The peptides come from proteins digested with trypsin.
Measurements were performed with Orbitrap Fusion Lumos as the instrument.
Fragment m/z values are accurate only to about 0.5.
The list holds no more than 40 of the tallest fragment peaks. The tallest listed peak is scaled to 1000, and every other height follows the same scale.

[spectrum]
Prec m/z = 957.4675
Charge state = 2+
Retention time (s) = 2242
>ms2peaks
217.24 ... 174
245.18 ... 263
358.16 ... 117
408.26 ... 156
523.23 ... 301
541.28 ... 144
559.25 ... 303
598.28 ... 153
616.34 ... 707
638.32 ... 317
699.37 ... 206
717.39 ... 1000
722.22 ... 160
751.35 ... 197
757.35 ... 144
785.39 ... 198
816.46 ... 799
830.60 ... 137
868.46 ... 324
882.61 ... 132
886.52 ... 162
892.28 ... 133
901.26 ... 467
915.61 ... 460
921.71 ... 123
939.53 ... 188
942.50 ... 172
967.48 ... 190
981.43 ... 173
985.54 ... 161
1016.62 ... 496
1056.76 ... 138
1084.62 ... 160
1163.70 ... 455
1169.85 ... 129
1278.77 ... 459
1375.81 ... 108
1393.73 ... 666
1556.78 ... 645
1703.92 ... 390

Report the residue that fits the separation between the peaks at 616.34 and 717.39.
A difference of 101.05 is observed; it matches threonine (T), residue mass 101.05.

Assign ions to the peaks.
{"y6": 559.25, "y7": 616.34, "y8": 717.39, "y9": 816.46, "y10": 915.61, "y11": 1016.62, "y12": 1163.70, "y13": 1278.77, "y14": 1393.73, "y15": 1556.78, "y16": 1703.92, "y17++": 901.26, "b3": 358.16, "b6": 751.35, "y6-H2O": 541.28, "y7-H2O": 598.28, "y8-H2O": 699.37, "b8-H2O": 981.43}

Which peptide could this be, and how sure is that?
- IPFYDDFTVVTGPNGSGK, probability 0.99